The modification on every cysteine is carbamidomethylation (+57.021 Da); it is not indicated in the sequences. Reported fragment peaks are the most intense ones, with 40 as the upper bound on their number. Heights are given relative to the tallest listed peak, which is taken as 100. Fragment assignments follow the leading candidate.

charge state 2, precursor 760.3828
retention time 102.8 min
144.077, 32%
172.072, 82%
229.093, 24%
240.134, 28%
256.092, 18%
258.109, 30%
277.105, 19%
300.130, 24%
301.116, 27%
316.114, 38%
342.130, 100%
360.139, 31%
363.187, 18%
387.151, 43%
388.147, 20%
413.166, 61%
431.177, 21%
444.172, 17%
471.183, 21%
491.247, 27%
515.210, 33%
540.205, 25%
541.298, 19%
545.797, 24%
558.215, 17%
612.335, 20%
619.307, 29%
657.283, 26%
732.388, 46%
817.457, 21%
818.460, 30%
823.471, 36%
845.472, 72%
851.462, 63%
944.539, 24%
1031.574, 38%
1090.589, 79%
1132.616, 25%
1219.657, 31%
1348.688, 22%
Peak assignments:
363.187: y3
491.247: y4
619.307: y5
732.388: y6
845.472: y7
944.539: y8
1031.574: y9
1132.616: y10
1219.657: y11
1348.688: y12
172.072: b1
301.116: b2
388.147: b3
471.183: b4-18
558.215: b5-18
657.283: b6-18
144.077: a1
Top candidate: (carb)-QESTSVLLQQSEK
Reliability: 99%
Modified residues: carbamylation on the N-terminus
Formula: C62H106N18O26
Calculated monoisotopic mass: 1518.7526 Da
Mass error: -1.0 ppm
Intensity explained: 41%
Protein's organism: Homo sapiens

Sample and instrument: Sampled organism(s): Homo sapiens. Digestion protease: trypsin. Fragmented by HCD.